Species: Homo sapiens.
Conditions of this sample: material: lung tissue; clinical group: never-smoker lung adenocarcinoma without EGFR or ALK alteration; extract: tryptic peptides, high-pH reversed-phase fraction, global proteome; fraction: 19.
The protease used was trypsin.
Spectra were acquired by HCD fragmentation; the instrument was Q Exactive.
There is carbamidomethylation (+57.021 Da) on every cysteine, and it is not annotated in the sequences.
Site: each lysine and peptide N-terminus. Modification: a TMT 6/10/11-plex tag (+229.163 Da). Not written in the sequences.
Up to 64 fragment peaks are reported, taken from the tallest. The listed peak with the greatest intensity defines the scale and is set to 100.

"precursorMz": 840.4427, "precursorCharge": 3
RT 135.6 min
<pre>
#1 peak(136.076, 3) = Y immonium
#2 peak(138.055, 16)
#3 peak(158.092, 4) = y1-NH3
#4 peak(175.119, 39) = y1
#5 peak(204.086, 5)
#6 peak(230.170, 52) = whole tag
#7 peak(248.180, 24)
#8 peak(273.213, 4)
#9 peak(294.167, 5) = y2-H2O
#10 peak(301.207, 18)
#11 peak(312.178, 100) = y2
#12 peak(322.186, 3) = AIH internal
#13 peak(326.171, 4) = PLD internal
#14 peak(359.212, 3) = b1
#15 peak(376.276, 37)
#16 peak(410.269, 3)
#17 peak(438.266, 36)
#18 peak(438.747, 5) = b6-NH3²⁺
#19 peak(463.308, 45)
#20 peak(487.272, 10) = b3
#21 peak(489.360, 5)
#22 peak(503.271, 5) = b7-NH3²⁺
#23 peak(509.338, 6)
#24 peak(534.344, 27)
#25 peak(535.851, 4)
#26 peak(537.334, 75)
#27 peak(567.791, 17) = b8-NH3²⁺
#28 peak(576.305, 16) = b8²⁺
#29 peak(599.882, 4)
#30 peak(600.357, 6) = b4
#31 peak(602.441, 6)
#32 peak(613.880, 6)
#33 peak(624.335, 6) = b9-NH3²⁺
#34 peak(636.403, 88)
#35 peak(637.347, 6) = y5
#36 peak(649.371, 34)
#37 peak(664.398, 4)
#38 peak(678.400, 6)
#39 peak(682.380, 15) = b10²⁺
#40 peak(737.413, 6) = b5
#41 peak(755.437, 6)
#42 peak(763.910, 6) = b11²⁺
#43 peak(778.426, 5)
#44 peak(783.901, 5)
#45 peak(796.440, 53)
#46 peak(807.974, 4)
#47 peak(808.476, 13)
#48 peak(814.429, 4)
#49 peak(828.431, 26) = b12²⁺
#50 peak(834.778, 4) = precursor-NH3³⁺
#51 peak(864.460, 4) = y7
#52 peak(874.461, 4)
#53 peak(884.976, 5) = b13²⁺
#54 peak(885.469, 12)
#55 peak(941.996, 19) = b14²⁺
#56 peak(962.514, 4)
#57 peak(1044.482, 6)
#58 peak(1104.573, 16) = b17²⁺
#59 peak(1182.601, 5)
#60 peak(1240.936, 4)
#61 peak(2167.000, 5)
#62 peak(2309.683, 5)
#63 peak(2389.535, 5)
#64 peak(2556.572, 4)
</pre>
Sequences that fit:
#1 EGAIHREELVYELNPLDHR	99%
Monoisotopic mass: 2518.3131 Da | Intensity explained: 39% | Measured neutral mass: 2518.306 Da | Order not fixed by the main ion series: G2-A3, R6-E8, L9-V10, P15-D17